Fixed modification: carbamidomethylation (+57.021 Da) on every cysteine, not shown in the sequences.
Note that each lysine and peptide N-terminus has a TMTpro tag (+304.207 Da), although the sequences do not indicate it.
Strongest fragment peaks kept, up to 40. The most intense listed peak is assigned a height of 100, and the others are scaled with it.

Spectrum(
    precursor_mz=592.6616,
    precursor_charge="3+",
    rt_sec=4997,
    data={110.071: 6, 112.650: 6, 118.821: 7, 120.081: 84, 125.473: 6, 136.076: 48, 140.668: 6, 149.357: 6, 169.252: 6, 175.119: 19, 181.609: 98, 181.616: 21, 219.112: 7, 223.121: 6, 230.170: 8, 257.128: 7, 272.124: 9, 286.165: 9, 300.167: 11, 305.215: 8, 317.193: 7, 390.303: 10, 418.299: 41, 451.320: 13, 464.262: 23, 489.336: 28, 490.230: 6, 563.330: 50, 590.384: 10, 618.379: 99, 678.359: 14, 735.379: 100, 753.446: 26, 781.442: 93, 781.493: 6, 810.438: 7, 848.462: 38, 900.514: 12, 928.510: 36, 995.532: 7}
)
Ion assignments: y1 +R 175.119; y3 +AA 317.193; y4 +F 464.262; y5 +V 563.330; y6 +D 678.359; y7 +G 735.379; y8 +I 848.462; y9 +F 995.532; b1 +L 418.299; b2 +A 489.336; b3 +E 618.379; b4 +Y 781.442; b5 +F 928.510; y3-NH3 300.167; a1 390.303; a3 590.384; a4 753.446; a5 900.514; int. FA 219.112; int. GDV 272.124; imm(F) 120.081; imm(Y) 136.076; cleaved tag 305.215
Candidate: LAEYFIGDVFAAR
Conf.: firm
Modifications: only the fixed ones; Share of listed intensity explained: 78%; Backbone bonds with an ion: 11 of 12; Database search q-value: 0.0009; From protein: Exportin-6 (XPO6, Q96QU8); Measured neutral mass: 1774.963 Da; Residues whose order the peaks leave open: none

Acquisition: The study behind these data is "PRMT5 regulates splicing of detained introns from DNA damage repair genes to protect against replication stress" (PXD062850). organism=Homo sapiens. Sample details: material: Merkel cell carcinoma cells. The protease here was trypsin. Mass spectrometer: Orbitrap Eclipse. Fragmentation method: HCD.